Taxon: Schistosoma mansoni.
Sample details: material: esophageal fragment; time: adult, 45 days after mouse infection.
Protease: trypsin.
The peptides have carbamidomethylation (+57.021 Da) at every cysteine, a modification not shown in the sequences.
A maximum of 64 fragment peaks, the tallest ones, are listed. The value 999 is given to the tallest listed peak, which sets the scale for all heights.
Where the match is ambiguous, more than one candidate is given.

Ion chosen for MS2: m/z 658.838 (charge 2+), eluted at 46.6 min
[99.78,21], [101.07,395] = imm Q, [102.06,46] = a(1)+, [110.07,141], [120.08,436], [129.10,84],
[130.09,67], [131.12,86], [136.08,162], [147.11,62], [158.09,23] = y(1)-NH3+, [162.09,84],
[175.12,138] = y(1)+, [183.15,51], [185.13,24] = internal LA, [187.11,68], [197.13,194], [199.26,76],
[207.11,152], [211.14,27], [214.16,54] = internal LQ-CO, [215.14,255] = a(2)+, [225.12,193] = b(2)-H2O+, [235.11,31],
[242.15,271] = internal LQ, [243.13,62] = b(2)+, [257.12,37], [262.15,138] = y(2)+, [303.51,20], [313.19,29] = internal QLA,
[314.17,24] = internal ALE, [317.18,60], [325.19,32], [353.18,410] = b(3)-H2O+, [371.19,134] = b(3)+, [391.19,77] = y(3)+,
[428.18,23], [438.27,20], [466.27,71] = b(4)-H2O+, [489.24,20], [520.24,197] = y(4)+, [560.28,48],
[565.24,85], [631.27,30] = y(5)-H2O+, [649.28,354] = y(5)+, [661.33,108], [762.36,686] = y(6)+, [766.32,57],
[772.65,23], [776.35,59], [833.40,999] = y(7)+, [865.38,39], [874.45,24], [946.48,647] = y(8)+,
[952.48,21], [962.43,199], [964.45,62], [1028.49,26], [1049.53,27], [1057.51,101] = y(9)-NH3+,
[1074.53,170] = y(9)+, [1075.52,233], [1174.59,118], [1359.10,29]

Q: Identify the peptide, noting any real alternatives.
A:
1) ELQLALEEESR	0.99